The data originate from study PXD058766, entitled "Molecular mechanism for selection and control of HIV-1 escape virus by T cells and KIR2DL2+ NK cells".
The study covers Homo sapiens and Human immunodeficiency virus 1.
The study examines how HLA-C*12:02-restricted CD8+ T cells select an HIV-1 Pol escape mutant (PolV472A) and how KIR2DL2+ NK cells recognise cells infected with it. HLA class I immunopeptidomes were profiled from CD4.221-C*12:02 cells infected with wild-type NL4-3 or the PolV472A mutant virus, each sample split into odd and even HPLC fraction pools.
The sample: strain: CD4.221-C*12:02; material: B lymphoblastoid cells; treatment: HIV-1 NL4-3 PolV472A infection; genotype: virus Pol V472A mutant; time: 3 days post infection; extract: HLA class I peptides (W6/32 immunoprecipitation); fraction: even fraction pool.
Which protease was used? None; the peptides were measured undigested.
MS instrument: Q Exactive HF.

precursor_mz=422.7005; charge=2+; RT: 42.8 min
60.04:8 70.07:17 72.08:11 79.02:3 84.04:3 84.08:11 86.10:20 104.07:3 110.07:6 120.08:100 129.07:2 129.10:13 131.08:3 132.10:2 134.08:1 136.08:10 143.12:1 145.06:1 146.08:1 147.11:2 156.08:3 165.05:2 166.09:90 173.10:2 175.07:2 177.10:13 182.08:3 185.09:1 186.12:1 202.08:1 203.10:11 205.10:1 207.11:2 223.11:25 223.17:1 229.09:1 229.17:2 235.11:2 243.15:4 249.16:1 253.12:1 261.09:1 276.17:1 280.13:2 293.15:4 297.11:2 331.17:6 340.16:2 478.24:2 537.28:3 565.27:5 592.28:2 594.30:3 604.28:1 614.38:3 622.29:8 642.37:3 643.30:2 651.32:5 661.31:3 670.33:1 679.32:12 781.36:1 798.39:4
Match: SSRFSGGF, probability 99%
Share of listed intensity explained: 61% | Bonds covered: 6 of 7 | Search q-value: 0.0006 | Organism: Homo sapiens | Precursor neutral mass: 843.386 Da
Ions assigned:
y1: 166.09
y2: 223.11
y3: 280.13
y6: 670.33
b2: 175.07
b3: 331.17
b4: 478.24
b5: 565.27
b6: 622.29
b7: 679.32
b7 2+: 340.16
y2-H2O: 205.10
b6-H2O: 604.28
b7-H2O: 661.31
a1: 60.04
a5: 537.28
a6: 594.30
a7: 651.32
SG internal: 145.06
SGG internal: 202.08
FS-CO internal: 207.11
FS internal: 235.11
Imm-F: 120.08